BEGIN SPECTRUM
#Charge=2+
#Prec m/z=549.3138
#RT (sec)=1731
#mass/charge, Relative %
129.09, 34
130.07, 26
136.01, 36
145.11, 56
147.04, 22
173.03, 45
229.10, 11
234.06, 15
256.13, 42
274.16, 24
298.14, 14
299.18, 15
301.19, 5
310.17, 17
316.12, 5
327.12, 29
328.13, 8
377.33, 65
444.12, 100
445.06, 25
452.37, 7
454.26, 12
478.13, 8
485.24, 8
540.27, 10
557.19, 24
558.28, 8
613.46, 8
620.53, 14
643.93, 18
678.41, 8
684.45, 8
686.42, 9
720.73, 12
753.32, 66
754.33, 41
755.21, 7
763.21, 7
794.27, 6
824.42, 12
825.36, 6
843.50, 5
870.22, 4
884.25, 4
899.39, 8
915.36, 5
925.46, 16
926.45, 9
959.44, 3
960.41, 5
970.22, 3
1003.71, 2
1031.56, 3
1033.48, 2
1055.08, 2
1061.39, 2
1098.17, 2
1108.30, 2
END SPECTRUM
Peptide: TATAPVIPAEK, 99%
Modifications: none
Molecular formula: C49H84N12O16
Precursor mass error: +0.2 ppm
Backbone bonds with an ion: 6 of 10
Observed mass: 1096.613 Da
What each peak is: 147.04: y1; 444.12: y4; 557.19: y5; 753.32: y7; 377.33: y7++; 824.42: y8; 925.46: y9; 173.03: b2; 274.16: b3; 129.09: y1-H2O; 454.26: y9-H2O++; 256.13: b3-H2O; 327.12: b4-H2O; 145.11: a2; 445.06: y4 isotope; 558.28: y5 isotope; 754.33: y7 isotope; 825.36: y8 isotope; 926.45: y9 isotope

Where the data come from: Biological source: Xenopus laevis. Sample conditions: material: egg extract; extract: biotinylated H3.3 N-terminal tail peptide pull-down, streptavidin beads. The digestion used trypsin. Acquired on Orbitrap Fusion with HCD. Fragments were measured at unit resolution, so match them within 0.5 m/z.